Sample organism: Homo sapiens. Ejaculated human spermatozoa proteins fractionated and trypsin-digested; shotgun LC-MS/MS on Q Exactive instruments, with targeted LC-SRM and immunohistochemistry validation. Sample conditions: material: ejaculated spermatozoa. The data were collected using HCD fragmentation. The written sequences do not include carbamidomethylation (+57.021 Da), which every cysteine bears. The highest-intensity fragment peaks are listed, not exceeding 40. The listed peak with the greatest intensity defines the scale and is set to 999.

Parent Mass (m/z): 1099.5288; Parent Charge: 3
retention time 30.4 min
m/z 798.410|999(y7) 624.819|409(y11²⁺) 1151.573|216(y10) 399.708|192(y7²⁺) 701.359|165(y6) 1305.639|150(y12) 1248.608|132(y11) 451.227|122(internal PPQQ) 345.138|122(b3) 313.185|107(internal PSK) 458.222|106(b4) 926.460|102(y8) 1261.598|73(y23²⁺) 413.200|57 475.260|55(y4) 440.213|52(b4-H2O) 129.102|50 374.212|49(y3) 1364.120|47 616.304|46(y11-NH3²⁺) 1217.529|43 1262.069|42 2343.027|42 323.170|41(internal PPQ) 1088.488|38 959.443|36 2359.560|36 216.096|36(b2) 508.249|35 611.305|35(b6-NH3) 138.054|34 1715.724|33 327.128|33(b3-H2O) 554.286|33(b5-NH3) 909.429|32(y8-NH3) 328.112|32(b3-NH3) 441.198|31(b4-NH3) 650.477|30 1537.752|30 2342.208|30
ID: QSEILGFPSKPSTMETEEGPPQQPPETRAQ - high
PTMs: none
Formula: C141H222N38O51S
Calculated mass: 3295.5667 Da
Precursor error: -0.6 ppm
Cleavages seen: 12 of 29
Protein match: Testis-specific serine/threonine-protein kinase 1 (TSSK1B, Q9BXA7)
Protein's organism: Homo sapiens
Residues the ladder does not order: Q1-S2, L5-F7, P8-E18, P21-Q22, P25-E26, R28-Q30